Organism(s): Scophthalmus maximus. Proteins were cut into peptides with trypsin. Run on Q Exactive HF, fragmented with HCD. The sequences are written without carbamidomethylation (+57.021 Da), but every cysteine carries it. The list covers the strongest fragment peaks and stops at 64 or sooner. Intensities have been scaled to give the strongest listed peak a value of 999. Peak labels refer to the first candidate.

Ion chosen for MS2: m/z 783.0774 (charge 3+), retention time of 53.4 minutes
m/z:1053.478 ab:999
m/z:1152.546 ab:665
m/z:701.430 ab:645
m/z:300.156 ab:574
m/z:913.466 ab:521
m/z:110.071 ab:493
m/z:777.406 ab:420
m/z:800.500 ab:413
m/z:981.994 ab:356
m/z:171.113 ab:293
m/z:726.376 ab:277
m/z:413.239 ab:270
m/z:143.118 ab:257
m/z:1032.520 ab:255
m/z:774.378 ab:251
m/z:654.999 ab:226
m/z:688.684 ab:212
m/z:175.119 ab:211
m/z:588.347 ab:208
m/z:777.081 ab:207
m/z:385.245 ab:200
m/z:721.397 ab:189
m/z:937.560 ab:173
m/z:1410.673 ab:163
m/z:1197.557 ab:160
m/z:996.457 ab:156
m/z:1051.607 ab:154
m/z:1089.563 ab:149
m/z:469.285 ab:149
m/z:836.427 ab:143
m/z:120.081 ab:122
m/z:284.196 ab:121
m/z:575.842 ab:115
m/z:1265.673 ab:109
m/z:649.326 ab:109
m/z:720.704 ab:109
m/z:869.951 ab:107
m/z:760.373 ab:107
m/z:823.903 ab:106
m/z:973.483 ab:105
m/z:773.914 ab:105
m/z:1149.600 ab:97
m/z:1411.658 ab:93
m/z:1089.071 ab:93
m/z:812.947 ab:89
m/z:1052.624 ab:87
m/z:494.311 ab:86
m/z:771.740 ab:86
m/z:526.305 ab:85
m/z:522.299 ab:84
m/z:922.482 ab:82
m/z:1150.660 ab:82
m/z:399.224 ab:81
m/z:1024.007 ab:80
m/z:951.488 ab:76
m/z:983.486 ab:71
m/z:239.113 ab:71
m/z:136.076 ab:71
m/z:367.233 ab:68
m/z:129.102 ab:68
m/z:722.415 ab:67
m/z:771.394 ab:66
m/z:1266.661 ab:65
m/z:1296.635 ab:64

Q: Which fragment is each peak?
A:
y1 +R	175.119
y5	588.347
y6 +I	701.430
y7 +V	800.500
y8 +H	937.560
y8++	469.285
y9 +N	1051.607
y9++	526.305
y10 +V	1150.660
y10++	575.842
y15++	869.951
y16++ +S	913.466
y17++ +H	981.994
y18++ +T	1032.520
y18+++	688.684
y19++ +L	1089.071
y19+++	726.376
b2 +AV	171.113
b3 +L	284.196
b4 +T	385.245
b5 +H	522.299
b9	951.488
b11 +MD	1197.557
b12 +V	1296.635
b13 +N	1410.673
b14++ +H	774.378
b15++ +V	823.903
y17-NH3++	973.483
y18-NH3++	1024.007
b4-H2O	367.233
a2	143.118
a5	494.311
parent-H2O+++	777.081
parent-NH3+++	777.406
int TH	239.113
Imm-H	110.071

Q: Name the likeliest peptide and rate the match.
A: {"AVLTHSDLNMDVNHVITQALR": "high"}
Another precursor seems to contribute: ADLIVGCDGAFSAIR, charge 2, m/z 782.89; its peaks: b3 300.156, b4 413.239, y7 721.397, y8 836.427, y9 996.457, y10 1053.478, y11 1152.546